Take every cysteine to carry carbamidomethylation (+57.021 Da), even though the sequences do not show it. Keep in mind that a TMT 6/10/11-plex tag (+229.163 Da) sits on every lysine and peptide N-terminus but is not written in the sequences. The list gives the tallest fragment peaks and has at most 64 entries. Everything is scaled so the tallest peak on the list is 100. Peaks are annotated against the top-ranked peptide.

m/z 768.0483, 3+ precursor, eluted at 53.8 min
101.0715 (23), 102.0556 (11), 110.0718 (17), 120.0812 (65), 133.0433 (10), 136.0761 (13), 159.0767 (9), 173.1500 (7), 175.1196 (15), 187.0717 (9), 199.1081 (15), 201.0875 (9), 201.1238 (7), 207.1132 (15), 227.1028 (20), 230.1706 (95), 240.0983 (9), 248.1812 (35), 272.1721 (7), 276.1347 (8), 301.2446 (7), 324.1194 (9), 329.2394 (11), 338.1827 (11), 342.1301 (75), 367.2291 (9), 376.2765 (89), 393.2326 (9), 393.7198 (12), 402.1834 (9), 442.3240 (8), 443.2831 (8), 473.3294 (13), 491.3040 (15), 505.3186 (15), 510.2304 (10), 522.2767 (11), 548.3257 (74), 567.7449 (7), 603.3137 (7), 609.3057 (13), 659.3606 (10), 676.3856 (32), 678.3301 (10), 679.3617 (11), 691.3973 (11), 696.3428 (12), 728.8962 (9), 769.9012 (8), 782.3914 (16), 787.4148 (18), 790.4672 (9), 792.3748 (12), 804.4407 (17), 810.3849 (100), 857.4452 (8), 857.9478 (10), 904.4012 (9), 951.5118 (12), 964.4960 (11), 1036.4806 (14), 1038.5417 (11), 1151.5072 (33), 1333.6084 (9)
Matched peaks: y1 +K (376.2765), y2 +D (491.3040), y3 +G (548.3257), y4 +Q (676.3856), y5 +Q (804.4407), y6 +F (951.5118), y7 +S (1038.5417), b1 +Y (393.2326), b2 +E (522.2767), b3 +S (609.3057), b4 +S (696.3428), b5 +N (810.3849), b7 +PE (1036.4806), b8 +D (1151.5072), y4-NH3 (659.3606), y5-NH3 (787.4148), y5-H2O(2+) (393.7198), b4-H2O (678.3301), b5-H2O (792.3748), b10-H2O (1333.6084), a5 (782.3914), int PE-CO (199.1081), int LS (201.1238), int PE (227.1028), int FQ (276.1347), int PED-H2O (324.1194), int PED (342.1301), Q immonium (101.0715), E immonium (102.0556), F immonium (120.0812), Y immonium (136.0761), intact tag (230.1706)
Sequences that fit:
1) YESSNPEDLSFQQGDK - 99%
Mods: only the fixed ones
Elemental formula: C94[13C]8H154N22[15N]2O36
Calculated mass: 2301.1167 Da
Precursor mass error: +2.8 ppm
Explained intensity: 72%
Cleavages seen: 14 of 15
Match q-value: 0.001
From protein: Neutrophil cytosolic factor 2 (ncf2, A0A669E4W5)
Position in protein: 441-456
Protein's organism: Oreochromis niloticus
Precursor neutral mass: 2301.123 Da
Cleavage: one end was not made by the enzyme

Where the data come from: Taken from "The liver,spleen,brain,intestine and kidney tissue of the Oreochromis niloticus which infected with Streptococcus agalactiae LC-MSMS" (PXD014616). The biological material was derived from Oreochromis niloticus niloticus. Experimental condition: fraction: 5. enzyme=trypsin. Spectra were recorded on Q Exactive using HCD fragmentation.